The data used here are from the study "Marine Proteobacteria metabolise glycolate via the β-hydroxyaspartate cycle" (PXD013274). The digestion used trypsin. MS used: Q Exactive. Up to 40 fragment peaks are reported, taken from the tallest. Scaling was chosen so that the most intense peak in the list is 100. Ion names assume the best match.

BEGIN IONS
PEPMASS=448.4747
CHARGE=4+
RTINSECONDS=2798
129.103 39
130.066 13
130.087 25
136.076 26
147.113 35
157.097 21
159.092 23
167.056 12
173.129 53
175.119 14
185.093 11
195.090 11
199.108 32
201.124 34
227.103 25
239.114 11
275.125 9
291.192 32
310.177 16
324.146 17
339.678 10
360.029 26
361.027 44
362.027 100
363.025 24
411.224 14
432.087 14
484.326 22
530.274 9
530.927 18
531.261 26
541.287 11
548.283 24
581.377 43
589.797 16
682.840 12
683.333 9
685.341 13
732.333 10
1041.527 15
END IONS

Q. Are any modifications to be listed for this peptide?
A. No modifications to list.

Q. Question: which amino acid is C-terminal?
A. Lysine [K].

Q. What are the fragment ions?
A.
ion	m/z
y1+ +K	147.113
y2+ +Y	310.177
y3+ +T	411.224
y4+ +H	548.283
y5+ +H	685.341
y8+ +GWL	1041.527
y9++ +H	589.797
y10++ +W	682.840
y12+++ +PE	530.927
b2+ +IS	201.124
y1-H2O+	129.103
y1-NH3+	130.087
y4-H2O+	530.274
y4-NH3+	531.261
a2+	173.129
int(SP-CO)	157.097
int(SP)	185.093
int(HG)	195.090
int(PE-CO)	199.108
int(PE)	227.103
int(HT)	239.114
int(HH)	275.125
int(WH)	324.146
immonium Y	136.076
immonium W	159.092

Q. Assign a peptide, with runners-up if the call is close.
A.
#1 ISPEWHGWLHHTYK, probability 0.99

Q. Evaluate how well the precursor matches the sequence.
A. Expected m/z 448.4745; deviation +0.5 ppm.

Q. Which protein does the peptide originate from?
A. NADH:ubiquinone oxidoreductase 17.2 kD subunit (Pden_1267, A1B1H8), residues 60 to 73.

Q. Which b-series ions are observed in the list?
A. b2.